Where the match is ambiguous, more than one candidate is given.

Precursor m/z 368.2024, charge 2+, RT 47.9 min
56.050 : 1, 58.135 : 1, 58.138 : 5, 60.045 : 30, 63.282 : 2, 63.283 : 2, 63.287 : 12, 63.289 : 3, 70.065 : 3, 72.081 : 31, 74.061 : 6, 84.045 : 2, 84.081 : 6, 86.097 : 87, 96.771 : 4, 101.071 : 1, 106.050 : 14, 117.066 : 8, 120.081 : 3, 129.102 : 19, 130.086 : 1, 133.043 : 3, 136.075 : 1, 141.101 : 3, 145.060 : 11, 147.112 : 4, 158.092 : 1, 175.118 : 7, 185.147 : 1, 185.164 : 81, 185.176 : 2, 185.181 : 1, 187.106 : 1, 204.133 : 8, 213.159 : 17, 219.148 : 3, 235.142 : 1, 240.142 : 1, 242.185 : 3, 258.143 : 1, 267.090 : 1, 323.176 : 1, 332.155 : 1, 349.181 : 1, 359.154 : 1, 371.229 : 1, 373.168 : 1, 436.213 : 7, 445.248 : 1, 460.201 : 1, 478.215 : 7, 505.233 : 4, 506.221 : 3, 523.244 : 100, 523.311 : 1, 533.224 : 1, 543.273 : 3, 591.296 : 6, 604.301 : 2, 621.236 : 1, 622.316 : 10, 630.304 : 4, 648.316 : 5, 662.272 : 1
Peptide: LVSSSSR (secure, 99%)
Mods: none
Formula: C29H54N10O12
Calculated mass: 734.3923 Da
Matched intensity: 69%
Bonds covered: 5 of 6
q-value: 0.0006
Neutral mass: 734.390 Da
Stretches of unproven order: none
Fragment annotation: 523.244: y5 | 86.097: imm L/I | 185.164: a2 | 72.081: imm V | 60.045: imm S | 213.159: b2 | 622.316: y6 | 175.118: y1 | 436.213: y4 | 505.233: y5-H2O | 506.221: y5-NH3 | 543.273: b6-H2O | 604.301: y6-H2O | 349.181: y3 | 332.155: y3-NH3 | 187.106: int. VS | 158.092: y1-NH3

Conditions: Cleaved with trypsin. MS2 spectra: HCD, acquired on Q Exactive.